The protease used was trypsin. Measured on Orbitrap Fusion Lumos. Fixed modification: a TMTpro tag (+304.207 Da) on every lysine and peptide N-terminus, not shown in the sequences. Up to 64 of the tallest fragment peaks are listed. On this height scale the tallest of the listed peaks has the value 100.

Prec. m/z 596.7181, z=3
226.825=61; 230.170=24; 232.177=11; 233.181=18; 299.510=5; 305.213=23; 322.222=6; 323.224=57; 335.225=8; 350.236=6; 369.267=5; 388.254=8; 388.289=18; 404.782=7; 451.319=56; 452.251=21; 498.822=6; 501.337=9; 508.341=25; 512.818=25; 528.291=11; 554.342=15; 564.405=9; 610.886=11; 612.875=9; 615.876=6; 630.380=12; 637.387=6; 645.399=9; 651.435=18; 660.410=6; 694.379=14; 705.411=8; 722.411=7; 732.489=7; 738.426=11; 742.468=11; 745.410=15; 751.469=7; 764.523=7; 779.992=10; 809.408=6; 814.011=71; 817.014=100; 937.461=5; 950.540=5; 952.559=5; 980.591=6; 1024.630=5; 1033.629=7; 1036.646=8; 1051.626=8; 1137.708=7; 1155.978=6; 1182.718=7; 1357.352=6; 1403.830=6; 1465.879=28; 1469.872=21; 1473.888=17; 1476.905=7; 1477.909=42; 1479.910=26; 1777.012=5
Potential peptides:
* KASEISIK (confidence 0.99)
Elemental formula: C62[13C]21H145N13[15N]6O22 | Explained intensity: 20% | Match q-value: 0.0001 | Measured neutral mass: 1787.132 Da
Fragment annotation: 451.32 is y1, 564.41 is y2, 651.44 is y3, 764.52 is y4, 980.59 is y6, 1051.63 is y7, 369.27 is b1 2+, 404.78 is b2 2+, 1024.63 is b4, 512.82 is b4 2+, 1137.71 is b5, 612.88 is b6 2+, 1033.63 is y7-H2O, 660.41 is b7-H2O 2+, 305.21 is whole tag